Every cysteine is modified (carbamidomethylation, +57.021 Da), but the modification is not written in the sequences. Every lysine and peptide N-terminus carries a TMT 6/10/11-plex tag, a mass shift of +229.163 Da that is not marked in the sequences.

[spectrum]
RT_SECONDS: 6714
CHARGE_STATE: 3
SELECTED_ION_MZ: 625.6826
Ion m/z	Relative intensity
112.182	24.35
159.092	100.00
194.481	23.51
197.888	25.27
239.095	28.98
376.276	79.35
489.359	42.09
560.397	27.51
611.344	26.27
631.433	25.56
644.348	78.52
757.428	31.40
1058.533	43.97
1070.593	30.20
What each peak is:
159.092 → imm(W)
376.276 → y1
489.359 → y2
560.397 → y3
631.433 → y4
644.348 → b4
757.428 → b5
1058.533 → b7
Leading candidate: TPTDLWDWAALK (confidence 99%)
Modifications: only the fixed ones | Elemental formula: C83[13C]8H137N17[15N]2O23 | Mass error: -4.5 ppm | Bond coverage: 7 of 11 | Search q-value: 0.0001 | Protein: Ribonucleoside-diphosphate reductase large subunit (rrm1, P79732) | Position in protein: 574-585 | Protein's organism: Danio rerio | Order not fixed by the main ion series: T1-D4, W6-D7

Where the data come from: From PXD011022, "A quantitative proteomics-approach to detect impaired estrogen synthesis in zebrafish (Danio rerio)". The sample was taken from Danio rerio. Recorded for this sample: material: testis; time: 21 days exposure. Peptides were produced with trypsin as the protease. Measurements were performed with Q Exactive as the instrument.